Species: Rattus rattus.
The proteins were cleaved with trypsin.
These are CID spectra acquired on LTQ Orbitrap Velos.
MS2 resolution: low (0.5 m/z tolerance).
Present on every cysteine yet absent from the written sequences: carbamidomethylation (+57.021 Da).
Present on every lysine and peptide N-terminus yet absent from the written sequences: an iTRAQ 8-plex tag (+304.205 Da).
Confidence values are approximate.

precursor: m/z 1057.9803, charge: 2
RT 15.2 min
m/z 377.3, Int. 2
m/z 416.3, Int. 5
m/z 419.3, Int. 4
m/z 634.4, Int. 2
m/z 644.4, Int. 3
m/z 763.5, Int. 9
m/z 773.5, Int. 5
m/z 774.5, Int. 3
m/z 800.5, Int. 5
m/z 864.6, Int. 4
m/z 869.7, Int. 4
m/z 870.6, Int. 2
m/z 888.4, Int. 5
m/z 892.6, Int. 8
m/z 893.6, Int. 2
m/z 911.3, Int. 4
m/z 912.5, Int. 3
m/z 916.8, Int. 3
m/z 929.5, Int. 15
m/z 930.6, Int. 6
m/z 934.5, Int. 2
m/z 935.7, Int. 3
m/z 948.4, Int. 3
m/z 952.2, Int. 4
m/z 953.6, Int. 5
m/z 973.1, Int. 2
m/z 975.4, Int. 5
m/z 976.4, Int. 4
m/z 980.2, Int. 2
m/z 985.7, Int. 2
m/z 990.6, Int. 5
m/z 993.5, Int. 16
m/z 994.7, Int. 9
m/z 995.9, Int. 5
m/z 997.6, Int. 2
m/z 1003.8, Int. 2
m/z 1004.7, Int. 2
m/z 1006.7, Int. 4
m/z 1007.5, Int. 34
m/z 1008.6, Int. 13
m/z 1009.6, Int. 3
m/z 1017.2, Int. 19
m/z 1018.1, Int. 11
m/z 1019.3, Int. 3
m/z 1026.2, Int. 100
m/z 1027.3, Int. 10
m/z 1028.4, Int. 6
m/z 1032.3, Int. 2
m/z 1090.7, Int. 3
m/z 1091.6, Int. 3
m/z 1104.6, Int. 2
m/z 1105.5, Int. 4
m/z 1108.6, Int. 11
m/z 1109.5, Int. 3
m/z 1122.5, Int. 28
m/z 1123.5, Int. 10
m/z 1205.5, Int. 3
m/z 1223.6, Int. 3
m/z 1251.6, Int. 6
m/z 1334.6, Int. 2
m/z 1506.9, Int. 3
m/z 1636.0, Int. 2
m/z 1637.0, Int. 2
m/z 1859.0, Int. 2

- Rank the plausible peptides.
  NTNEEDDEVREAM[Oxidation]SR, probability 0.99

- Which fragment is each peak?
  b1	419.3
b3	634.4
b4	763.5
b5	892.6
b5+i	893.6
y8-H2O	975.4
b6-NH3	990.6
y8	993.5
b6	1007.5
b6+i	1008.6
y9-H2O	1090.7
b7-H2O	1104.6
b7-NH3	1105.5
y9	1108.6
y9+i	1109.5
b7	1122.5
b7+i	1123.5
y10-H2O	1205.5
b8	1251.6
y11-H2O	1334.6
b10	1506.9

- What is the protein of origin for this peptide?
  Double-strand break repair protein MRE11 (Mre11, Q9JIM0, Rattus norvegicus), residues 512 to 526.

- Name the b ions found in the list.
  b1, b3, b4, b5, b6, b7, b8 and b10.

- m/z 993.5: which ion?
  m/z 993.5 = y8; the last 8 residues (EVREAMSR), charge 1+.

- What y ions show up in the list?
  y8 and y9.